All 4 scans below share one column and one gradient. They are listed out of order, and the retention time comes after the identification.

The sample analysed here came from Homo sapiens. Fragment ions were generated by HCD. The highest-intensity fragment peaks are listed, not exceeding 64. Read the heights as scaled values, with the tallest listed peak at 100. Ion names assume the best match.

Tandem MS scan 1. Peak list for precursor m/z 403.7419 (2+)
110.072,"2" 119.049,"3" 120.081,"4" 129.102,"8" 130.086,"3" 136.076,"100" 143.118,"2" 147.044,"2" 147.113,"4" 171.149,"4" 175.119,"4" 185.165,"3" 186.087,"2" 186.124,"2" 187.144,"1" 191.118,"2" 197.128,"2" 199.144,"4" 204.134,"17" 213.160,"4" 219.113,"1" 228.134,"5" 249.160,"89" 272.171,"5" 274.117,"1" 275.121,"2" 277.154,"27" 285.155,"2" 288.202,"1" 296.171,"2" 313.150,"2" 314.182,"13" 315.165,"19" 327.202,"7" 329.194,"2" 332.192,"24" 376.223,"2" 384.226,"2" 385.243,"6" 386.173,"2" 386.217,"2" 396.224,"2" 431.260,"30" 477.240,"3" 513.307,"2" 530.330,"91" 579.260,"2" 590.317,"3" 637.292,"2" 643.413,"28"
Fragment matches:
147.113 → y1 +K
204.134 → y2 +G
332.192 → y3 +Q
431.260 → y4 +V
530.330 → y5 +V
643.413 → y6 +L
277.154 → b2 +YL
376.223 → b3 +V
129.102 → y1-H2O
130.086 → y1-NH3
186.124 → y2-H2O
314.182 → y3-H2O
315.165 → y3-NH3
513.307 → y5-NH3
249.160 → a2
171.149 → VV-CO internal
185.165 → LV-CO internal
186.087 → QG internal
199.144 → VV internal
213.160 → LV internal
228.134 → VQ internal
285.155 → VQG internal
327.202 → VVQ internal
384.226 → VVQG internal
136.076 → imm. Y
Hits:
1) YLVVQGK (99%)
tR = 35.1 min

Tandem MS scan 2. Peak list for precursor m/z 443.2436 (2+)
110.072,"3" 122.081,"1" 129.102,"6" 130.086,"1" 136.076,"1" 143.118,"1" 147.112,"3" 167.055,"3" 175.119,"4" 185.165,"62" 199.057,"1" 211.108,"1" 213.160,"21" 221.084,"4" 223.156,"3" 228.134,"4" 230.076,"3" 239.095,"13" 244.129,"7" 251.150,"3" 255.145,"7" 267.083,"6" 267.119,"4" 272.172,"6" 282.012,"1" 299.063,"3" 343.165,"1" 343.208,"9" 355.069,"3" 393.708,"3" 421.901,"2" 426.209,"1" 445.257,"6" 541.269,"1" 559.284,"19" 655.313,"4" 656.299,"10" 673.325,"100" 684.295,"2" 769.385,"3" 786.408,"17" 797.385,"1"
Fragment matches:
175.119 → y1 +R
272.172 → y2 +P
343.208 → y3 +A
559.284 → y5 +DT
673.325 → y6 +N
786.408 → y7 +L
393.708 → y7^2
213.160 → b2 +VL
255.145 → y2-NH3
541.269 → y5-H2O
655.313 → y6-H2O
656.299 → y6-NH3
769.385 → y7-NH3
185.165 → a2
228.134 → LN internal
230.076 → ND internal
Hits:
1) VLNDTAPR (99%)
tR = 29.7 min

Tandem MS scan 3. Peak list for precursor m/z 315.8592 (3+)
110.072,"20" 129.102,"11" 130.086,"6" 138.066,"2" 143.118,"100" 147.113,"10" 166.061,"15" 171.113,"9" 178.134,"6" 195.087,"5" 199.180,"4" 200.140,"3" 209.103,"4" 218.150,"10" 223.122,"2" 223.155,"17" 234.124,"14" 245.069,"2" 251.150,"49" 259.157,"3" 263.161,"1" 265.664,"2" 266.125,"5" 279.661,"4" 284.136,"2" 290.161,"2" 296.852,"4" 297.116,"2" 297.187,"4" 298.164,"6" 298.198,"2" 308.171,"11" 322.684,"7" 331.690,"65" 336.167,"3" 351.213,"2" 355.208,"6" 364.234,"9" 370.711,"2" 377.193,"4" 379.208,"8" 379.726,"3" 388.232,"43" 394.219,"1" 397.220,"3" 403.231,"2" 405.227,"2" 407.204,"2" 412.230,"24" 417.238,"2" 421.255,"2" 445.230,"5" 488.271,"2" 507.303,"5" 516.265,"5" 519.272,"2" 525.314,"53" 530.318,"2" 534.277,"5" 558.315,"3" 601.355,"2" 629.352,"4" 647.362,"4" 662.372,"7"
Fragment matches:
147.113 → y1 +K
218.150 → y2 +A
355.208 → y3 +H
412.230 → y4 +G
525.314 → y5 +I
263.161 → y5^2
662.372 → y6 +H
331.690 → y6^2
388.232 → y7^2 +L
259.157 → y7^3
296.852 → y8^3 +I
171.113 → b2 +GI
421.255 → b4 +LH
129.102 → y1-H2O
130.086 → y1-NH3
200.140 → y2-H2O
394.219 → y4-H2O
143.118 → a2
195.087 → GH internal
209.103 → HA internal
223.155 → LH-CO internal
251.150 → LH internal
266.125 → GHA internal
308.171 → HIG internal
364.234 → ILH internal
379.208 → IGHA internal
445.230 → HIGH internal
110.072 → imm. H
297.187 → y8^3 13C
Hits:
1) GILHIGHAK (99%)
tR = 34.1 min

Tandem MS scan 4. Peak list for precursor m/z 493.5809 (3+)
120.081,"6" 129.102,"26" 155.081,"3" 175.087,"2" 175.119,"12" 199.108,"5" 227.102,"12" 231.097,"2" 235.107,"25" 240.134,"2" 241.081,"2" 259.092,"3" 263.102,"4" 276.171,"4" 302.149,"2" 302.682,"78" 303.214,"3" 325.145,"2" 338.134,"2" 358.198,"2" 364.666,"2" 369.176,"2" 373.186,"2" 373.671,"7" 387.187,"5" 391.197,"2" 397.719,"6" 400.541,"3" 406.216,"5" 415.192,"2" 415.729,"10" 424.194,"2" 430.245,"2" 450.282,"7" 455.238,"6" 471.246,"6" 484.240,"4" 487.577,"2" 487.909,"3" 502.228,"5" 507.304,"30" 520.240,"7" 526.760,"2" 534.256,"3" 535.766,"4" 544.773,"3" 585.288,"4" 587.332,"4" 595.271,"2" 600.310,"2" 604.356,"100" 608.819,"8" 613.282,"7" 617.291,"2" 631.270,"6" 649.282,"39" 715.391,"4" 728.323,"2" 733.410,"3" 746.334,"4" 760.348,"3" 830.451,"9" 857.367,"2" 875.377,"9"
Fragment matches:
175.119 → y1 +R
303.214 → y2 +K
450.282 → y3 +F
507.304 → y4 +G
604.356 → y5 +P
302.682 → y5^2
830.451 → y7 +PE
415.729 → y7^2
544.773 → y9^2 +EE
608.819 → y10^2 +K
406.216 → y10^3
455.238 → y11^3 +F
263.102 → b2 +DF
391.197 → b3 +K
520.240 → b4 +E
649.282 → b5 +E
325.145 → b5^2
746.334 → b6 +P
373.671 → b6^2
875.377 → b7 +E
587.332 → y5-NH3
715.391 → y6-H2O
358.198 → y6-H2O^2
471.246 → y8-H2O^2
535.766 → y9-H2O^2
600.310 → y10-NH3^2
373.186 → b3-H2O
502.228 → b4-H2O
631.270 → b5-H2O
728.323 → b6-H2O
364.666 → b6-H2O^2
857.367 → b7-H2O
235.107 → a2
487.577 → parent-H2O^3
487.909 → parent-NH3^3
155.081 → PG internal
199.108 → EP-CO internal
227.102 → EP internal
231.097 → EE-CO internal
241.081 → EE-H2O internal
259.092 → EE internal
276.171 → FK internal
302.149 → PGF internal
369.176 → KEE-H2O internal
387.187 → KEE internal
430.245 → PGFK internal
484.240 → KEEP internal
534.256 → FKEE internal
120.081 → imm. F
Hits:
1) DFKEEPEPGFKR (99%)
tR = 34.7 min